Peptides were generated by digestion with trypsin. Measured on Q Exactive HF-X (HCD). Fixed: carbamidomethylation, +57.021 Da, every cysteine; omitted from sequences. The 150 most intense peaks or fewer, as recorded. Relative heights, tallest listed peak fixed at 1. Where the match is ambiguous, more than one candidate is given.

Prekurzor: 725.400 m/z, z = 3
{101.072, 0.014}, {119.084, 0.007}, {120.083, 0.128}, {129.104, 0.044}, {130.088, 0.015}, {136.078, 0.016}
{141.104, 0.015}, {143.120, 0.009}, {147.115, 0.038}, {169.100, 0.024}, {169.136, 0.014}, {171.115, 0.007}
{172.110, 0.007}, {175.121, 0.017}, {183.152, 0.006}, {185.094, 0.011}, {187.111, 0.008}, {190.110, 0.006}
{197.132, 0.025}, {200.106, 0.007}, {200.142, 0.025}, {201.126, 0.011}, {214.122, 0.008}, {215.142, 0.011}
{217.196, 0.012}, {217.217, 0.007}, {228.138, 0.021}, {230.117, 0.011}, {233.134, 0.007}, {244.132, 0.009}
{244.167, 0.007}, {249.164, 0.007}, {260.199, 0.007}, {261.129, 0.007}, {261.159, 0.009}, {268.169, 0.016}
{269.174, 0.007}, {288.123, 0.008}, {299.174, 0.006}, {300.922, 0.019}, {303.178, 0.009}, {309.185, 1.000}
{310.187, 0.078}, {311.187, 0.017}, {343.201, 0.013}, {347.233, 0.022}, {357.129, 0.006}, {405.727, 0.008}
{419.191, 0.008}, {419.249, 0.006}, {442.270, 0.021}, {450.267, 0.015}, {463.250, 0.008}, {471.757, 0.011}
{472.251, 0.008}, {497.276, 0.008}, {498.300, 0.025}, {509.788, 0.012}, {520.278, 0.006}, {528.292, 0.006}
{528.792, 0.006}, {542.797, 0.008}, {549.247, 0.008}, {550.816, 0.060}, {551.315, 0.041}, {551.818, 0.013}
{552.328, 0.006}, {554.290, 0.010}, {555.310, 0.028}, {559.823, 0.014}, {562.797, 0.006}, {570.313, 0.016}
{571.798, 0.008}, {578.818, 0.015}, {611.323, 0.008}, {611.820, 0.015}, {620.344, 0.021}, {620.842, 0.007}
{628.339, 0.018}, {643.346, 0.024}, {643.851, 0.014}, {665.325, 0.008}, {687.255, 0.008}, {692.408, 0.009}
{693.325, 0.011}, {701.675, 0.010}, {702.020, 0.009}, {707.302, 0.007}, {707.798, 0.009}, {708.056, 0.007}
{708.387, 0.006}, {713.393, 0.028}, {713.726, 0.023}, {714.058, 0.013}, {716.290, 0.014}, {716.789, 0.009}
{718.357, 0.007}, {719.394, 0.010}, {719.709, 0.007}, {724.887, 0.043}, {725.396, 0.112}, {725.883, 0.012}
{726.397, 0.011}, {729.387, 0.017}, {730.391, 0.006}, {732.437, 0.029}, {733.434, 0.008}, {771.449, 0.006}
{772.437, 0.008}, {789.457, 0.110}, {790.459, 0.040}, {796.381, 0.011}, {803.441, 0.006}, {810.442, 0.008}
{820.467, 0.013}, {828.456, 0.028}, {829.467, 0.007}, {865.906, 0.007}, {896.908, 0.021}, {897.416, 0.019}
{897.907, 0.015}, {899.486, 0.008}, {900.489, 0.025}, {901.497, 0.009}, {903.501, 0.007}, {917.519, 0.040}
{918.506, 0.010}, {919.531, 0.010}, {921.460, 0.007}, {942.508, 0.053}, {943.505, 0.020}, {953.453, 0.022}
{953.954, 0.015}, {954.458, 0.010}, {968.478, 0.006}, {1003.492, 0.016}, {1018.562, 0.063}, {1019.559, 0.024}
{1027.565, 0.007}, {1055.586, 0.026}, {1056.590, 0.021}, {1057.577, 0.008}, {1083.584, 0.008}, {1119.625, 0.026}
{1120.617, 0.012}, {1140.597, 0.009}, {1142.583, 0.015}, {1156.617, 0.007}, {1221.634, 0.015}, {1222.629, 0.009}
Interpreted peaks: y1 +K (147.115); y2 +L (260.199); y3 +S (347.233); y7 (732.437); y8 +G (789.457); y9 +Q (917.519); y10 +T (1018.562); y10++ (509.788); y11 +T (1119.625); b2 +KD (244.132); b3 +V (343.201); b4 +V (442.270); b6 +GE (628.339); b7 +T (729.387); b8 +V (828.456); b9 +N (942.508); b9++ (471.757); b10 +L (1055.586); b10++ (528.292); b11 +T (1156.617); b11++ (578.818); y1-H2O (129.104); y1-NH3 (130.088); y8-H2O (771.449); y8-NH3 (772.437); y9-NH3 (900.489); b6-NH3 (611.323); b8-H2O (810.442); b8-H2O++ (405.727); b9-NH3++ (463.250); b11-NH3++ (570.313); b12-H2O++ (620.344); p-H2O+++ (719.394); int. GET (288.123); imm(Q) (101.072); b10++ 13C (528.792); b12-H2O++ 13C (620.842); b7 13C (730.391); y7 13C (733.434); y8 13C (790.459); y9-NH3 13C (901.497); b9 13C (943.505); y10 13C (1019.559); b10 13C (1056.590)
Rank 1: KDVVGETVNLTTQGGTNLSLK
Confidence in the match: good
Calculated monoisotopic mass: 2173.1590 Da; Intensity explained: 26%; From protein: ABC transporter permease (RAK27_02265, A0AAW9JVH0); Residues: 165-185; Order not fixed by the main ion series: K1-D2, G5-E6, G15-L18